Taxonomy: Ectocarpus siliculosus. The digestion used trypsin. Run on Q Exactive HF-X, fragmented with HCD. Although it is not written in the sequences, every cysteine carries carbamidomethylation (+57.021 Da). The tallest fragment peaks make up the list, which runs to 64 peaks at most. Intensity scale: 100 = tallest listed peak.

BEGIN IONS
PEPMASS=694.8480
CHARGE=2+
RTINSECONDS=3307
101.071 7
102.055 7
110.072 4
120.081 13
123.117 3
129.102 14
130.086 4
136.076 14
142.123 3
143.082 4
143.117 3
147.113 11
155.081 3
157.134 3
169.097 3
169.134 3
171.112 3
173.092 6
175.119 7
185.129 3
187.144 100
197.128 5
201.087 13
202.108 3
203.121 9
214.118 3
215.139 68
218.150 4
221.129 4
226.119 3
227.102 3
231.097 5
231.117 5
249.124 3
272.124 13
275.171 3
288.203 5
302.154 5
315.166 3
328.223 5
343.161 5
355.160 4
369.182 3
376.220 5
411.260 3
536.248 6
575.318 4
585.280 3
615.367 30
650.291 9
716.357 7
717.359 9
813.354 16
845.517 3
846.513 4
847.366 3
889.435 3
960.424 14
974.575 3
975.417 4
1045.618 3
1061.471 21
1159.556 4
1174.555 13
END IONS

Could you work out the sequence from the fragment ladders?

The precursor appears at m/z 694.8480 with charge 2+; its neutral mass is 1387.681 Da.

y series, read from the C-terminus, beginning at water plus a proton (19.018):
y1 147.113: +128.095 = K
y2 275.171: +128.058 = Q
y3 376.220: +101.049 = T
y4 536.248: +160.028 = C(+57.02)
y5 650.291: +114.043 = N
y6 813.354: +163.063 = Y
y7 960.424: +147.070 = F
y8 1061.471: +101.047 = T
y9 1174.555: +113.084 = L/I
Subtract the last y ion from the whole peptide (MH+): 214.13 = perhaps L/I + T (order unknown)

The b ladder begins at 1.007 (a proton) and is read from the N-terminus:
b2 215.139: +214.132 = perhaps L/I + T (order unknown)
b3 328.223: +113.084 = L/I

Sequence with mass gaps: [214.132]LTFYNCTQK. I and L are not distinguished.

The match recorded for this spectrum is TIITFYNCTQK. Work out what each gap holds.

214.132 Da is TI, whose residues add up to 214.132.
Calculated mass 1387.681 Da; observed 1387.681 Da.

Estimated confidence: high
Labelled peaks: 101.071 = Q immonium, 120.081 = F immonium, 129.102 = y1-H2O, 130.086 = y1-NH3, 136.076 = Y immonium, 147.113 = y1, 187.144 = a2, 197.128 = b2-H2O, 215.139 = b2, 221.129 = int. TF-CO, 249.124 = int. TF, 275.171 = y2, 328.223 = b3, 376.220 = y3, 411.260 = b4-H2O, 536.248 = y4, 650.291 = y5, 813.354 = y6, 960.424 = y7, 1061.471 = y8, 1174.555 = y9